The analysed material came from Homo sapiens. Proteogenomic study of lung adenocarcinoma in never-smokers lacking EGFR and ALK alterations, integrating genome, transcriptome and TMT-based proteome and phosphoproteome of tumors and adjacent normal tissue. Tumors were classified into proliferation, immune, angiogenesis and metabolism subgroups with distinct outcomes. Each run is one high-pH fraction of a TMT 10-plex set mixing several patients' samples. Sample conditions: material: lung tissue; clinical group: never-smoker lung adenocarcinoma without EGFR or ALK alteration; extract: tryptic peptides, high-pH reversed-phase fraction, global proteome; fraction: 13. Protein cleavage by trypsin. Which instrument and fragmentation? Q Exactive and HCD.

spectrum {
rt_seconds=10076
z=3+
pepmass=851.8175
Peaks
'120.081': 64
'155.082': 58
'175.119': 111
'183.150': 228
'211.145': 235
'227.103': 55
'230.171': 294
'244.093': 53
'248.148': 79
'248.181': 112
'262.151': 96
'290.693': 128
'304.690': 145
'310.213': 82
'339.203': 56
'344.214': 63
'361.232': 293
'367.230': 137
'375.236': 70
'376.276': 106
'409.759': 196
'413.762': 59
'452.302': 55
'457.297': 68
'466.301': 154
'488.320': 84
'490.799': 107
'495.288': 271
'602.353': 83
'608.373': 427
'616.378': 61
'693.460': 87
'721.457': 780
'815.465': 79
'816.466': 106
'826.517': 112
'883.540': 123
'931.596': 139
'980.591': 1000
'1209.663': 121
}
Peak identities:
mz,ion
175.12,y1 +R
262.15,y2 +S
375.24,y3 +L
488.32,y4 +L
616.38,y5 +Q
826.52,y7 +PL
413.76,y7²⁺
883.54,y8 +G
980.59,y9 +P
490.80,y9²⁺
1209.66,y12 +GGD
367.23,b1 +[+229.1629]-H
495.29,b2 +Q
248.15,b2²⁺
608.37,b3 +L
304.69,b3²⁺
721.46,b4 +L
361.23,b4²⁺
409.76,b5²⁺ +P
931.60,b6 +L
466.30,b6²⁺
457.30,b6-H2O²⁺
693.46,a4
155.08,int PG
183.15,int LP-CO
211.15,int LP
244.09,int ADG
310.21,int PLV
339.20,int PLQ
230.17,intact tag
Peptide: [+229.1629]-HQLLPLVADGAGGDPGPLQLLSR
Confidence: 0.99
Modified residues: a TMT 6/10/11-plex tag on the N-terminus | Formula: C111[13C]4H190N31[15N]O33 | Bond coverage: 15 of 22 | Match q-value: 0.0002 | From protein: E3 ubiquitin-protein ligase MIB2 (MIB2, Q96AX9) | Protein positions: 712-734 | Protein's organism: Homo sapiens | Neutral mass: 2552.431 Da